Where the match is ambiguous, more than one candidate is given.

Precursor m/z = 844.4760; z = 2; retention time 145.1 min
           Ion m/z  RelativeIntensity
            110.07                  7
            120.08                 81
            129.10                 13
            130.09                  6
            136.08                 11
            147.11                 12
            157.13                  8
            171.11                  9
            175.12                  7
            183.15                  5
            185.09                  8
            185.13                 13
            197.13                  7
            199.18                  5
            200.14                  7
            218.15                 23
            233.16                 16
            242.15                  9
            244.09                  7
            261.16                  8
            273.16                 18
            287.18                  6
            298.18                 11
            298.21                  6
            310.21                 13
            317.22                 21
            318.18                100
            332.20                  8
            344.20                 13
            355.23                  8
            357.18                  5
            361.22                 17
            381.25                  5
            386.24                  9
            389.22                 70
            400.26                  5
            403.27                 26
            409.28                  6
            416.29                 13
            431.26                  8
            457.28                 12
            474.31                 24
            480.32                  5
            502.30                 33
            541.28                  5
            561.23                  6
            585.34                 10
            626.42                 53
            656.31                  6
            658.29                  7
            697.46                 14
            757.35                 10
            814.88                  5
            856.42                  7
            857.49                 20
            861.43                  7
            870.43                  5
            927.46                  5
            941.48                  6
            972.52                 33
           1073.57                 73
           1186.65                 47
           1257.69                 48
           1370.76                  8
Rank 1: IGFIALTDC[Carbamidomethyl]APIVVAK
Confidence: 99%
PTMs: carbamidomethylation on C9; Theoretical neutral mass: 1686.9379 Da; Error: -0.2 ppm; Intensity explained: 77%; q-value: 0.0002; Order taken from the database: I1-G2, P11-I12
Matched peaks: 120.08 (imm(F)); 129.10 (y1-H2O); 130.09 (y1-NH3); 147.11 (y1); 157.13 (IA-CO internal); 171.11 (b2); 185.13 (IA internal); 200.14 (y2-H2O); 218.15 (y2); 233.16 (FI-CO internal); 261.16 (FI internal); 298.21 (IAL internal); 310.21 (PIV internal); 317.22 (y3); 318.18 (b3); 332.20 (FIA internal); 381.25 (APIV internal); 389.22 (GFIA internal); 403.27 (a4); 409.28 (PIVV internal); 416.29 (y4); 431.26 (b4); 474.31 (a5); 480.32 (PIVVA internal); 502.30 (b5); 626.42 (y6); 697.46 (y7); 857.49 (y8); 972.52 (y9); 1073.57 (y10); 1186.65 (y11); 1257.69 (y12); 1370.76 (y13)

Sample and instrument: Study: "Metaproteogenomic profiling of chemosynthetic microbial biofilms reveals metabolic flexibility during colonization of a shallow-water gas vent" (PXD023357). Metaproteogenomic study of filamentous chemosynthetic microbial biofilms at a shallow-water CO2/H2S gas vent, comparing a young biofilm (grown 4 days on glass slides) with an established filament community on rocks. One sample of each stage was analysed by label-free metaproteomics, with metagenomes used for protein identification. The sample: organism: microbial mat metagenome (Epsilon- and Gammaproteobacteria); material: filamentous microbial biofilm; setting: shallow-water marine gas vent, about 3 m depth; extract: total protein, Laemmli buffer and urea, in-gel trypsin digest; method: label-free nanoLC-MS/MS, C18, Q Exactive HF, data-dependent acquisition. Digestion of the proteins employed trypsin.